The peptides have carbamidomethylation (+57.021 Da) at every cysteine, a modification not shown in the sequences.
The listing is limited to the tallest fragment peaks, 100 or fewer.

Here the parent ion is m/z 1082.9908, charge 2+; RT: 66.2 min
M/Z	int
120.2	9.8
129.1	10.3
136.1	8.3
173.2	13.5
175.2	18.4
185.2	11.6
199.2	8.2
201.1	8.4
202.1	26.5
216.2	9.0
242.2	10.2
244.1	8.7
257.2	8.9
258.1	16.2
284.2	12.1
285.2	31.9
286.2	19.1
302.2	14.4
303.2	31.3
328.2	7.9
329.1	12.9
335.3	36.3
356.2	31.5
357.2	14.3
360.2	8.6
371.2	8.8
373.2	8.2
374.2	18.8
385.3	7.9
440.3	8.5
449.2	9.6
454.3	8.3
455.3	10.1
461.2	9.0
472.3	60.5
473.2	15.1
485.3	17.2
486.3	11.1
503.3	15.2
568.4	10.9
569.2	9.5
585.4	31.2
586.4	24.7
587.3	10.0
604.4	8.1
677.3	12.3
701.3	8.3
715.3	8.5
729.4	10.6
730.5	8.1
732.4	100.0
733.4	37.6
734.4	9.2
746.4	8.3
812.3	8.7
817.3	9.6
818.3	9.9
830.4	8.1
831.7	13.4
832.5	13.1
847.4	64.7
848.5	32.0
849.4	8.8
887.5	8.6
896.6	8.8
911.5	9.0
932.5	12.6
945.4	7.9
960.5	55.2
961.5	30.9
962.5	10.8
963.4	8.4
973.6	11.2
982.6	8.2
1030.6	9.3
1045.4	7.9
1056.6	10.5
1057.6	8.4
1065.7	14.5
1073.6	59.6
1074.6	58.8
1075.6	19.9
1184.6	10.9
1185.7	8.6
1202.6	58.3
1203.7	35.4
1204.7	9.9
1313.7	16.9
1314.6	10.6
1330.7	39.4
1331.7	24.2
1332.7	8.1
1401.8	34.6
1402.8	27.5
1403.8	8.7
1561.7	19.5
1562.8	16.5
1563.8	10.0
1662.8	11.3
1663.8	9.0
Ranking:
1) SNTAETCAQELLDFLHCR, probability 99%
Modified residues: only the fixed ones
Elemental formula: C89H141N27O32S2
Calculated monoisotopic mass: 2163.9677 Da
Share of listed intensity explained: 65%
Bond coverage: 16 of 17
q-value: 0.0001
Protein: Ubiquinol-cytochrome C reductase hinge domain-containing protein (A0A913XPC5)
Organism: Exaiptasia diaphana
Order not fixed by the main ion series: S1-N2
Peak assignments:
120.2,immonium F
175.2,y1
185.2,b2-17
202.1,b2
285.2,b3-18
303.2,b3
335.3,y2
356.2,b4-18
374.2,b4
454.3,y3-18
455.3,y3-17
472.3,y3
473.2,y3 M+1
485.3,b5-18
503.3,b5
585.4,y4
604.4,b6
715.3,y5-17
732.4,y5
733.4,y5 M+1
746.4,b7-18
817.3,b8-18
818.3,b8-17
830.4,y6-17
847.4,y6
848.5,y6 M+1
896.6,y14^2+
945.4,b9-18
960.5,y7
961.5,y7 M+1
982.6,y16^2+
1056.6,y8-17
1057.6,y8-17 M+1
1073.6,y8
1184.6,y9-18
1202.6,y9
1203.7,y9 M+1
1313.7,y10-17
1314.6,y10-17 M+1
1330.7,y10
1331.7,y10 M+1
1401.8,y11
1402.8,y11 M+1
1561.7,y12
1562.8,y12 M+1
1662.8,y13
1663.8,y13 M+1

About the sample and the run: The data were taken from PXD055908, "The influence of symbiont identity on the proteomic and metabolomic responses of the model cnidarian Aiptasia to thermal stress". Organism: Exaiptasia diaphana. Conditions of this sample: material: host tissue fraction (symbionts removed). Enzyme used for proteolysis: trypsin. Note that the data were acquired on Orbitrap Fusion Lumos with HCD fragmentation. Fragment masses are of low resolution, good to about 0.5 m/z.